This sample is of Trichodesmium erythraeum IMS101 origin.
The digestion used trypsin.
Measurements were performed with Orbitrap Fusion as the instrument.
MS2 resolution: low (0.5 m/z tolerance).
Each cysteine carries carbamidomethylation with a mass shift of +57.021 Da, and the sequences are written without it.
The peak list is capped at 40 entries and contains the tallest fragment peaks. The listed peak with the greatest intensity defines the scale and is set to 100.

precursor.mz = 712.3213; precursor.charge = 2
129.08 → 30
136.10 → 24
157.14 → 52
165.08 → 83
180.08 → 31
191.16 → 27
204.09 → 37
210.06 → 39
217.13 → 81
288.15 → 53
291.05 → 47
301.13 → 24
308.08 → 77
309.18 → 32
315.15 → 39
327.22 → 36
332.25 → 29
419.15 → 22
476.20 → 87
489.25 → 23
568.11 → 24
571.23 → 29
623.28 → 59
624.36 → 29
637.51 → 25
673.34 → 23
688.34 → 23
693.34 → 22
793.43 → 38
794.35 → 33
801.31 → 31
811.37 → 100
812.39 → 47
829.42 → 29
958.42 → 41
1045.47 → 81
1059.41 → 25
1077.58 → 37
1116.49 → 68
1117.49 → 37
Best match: FCASFTSFGSQGK - 99%
Modified residues: only the fixed ones; Formula: C63H90N16O20S; Calculated monoisotopic mass: 1422.6238 Da; Share of listed intensity explained: 48%; Cleavages seen: 9 of 12; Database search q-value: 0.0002; Source protein: 3-dehydroquinate synthase (Tery_2977, Q110D9); Taxon: Trichodesmium erythraeum; Neutral mass: 1422.628 Da
Fragment ions:
y8 811.37
y5 476.20
y10 1045.47
b2 308.08
y11 1116.49
y6 623.28
y8 iso1 812.39
y9 958.42
y2 204.09
y11 iso1 1117.49
b7 801.31
y1-H2O 129.08
y6 iso1 624.36
y3 332.25
y7-NH3 693.34
y4 419.15